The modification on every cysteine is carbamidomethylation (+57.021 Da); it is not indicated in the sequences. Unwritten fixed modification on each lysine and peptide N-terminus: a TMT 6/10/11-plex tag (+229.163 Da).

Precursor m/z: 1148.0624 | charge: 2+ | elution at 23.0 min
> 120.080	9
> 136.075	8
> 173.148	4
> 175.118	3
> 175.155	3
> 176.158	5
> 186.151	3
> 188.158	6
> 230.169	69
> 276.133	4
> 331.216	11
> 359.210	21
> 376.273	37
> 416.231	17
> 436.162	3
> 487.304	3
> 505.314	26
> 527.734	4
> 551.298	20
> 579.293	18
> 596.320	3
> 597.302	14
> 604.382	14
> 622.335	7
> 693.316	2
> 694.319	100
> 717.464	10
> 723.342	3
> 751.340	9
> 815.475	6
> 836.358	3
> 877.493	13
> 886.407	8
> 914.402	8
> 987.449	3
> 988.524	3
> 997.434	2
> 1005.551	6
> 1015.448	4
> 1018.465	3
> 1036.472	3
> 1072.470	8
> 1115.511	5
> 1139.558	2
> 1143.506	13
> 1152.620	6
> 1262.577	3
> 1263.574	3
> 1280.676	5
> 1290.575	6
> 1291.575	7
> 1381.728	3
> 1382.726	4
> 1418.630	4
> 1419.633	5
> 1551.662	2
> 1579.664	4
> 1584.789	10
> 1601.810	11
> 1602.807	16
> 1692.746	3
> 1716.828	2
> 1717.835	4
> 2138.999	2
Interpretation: EGYN(+0.98)GYTGAFQCLVEK
Posterior probability: 0.99
Alternatives: none found
Precursor error: -8.4 ppm; Share of listed intensity explained: 87%; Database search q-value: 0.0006; Neutral mass: 2294.110 Da; Residues the ladder does not order: none
Matched peaks:
m/z 120.08: F immonium
m/z 136.08: Y immonium
m/z 230.17: cleaved tag
m/z 276.13: int FQ
m/z 331.22: a1
m/z 359.21: b1
m/z 376.27: y1
m/z 416.23: b2
m/z 436.16: int FQC
m/z 487.30: y2-H2O
m/z 505.31: y2
m/z 551.30: a3
m/z 579.29: b3
m/z 604.38: y3
m/z 694.32: b4
m/z 717.46: y4
m/z 723.34: a5
m/z 751.34: b5
m/z 877.49: y5
m/z 886.41: a6
m/z 914.40: b6
m/z 987.45: a7
m/z 988.52: y6-NH3
m/z 997.43: b7-H2O
m/z 1005.55: y6
m/z 1015.45: b7
m/z 1072.47: b8
m/z 1115.51: a9
m/z 1139.56: prec-NH3++
m/z 1143.51: b9
m/z 1152.62: y7
m/z 1262.58: a10
m/z 1263.57: a10 isotope
m/z 1280.68: y9
m/z 1290.58: b10
m/z 1291.58: b10 isotope
m/z 1381.73: y10
m/z 1382.73: y10 isotope
m/z 1418.63: b11
m/z 1419.63: b11 isotope
m/z 1584.79: y12-NH3
m/z 1601.81: y12
m/z 1602.81: y12 isotope
m/z 1716.83: y13
m/z 1717.84: y13 isotope

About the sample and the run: Proteolysis: trypsin. These are HCD spectra.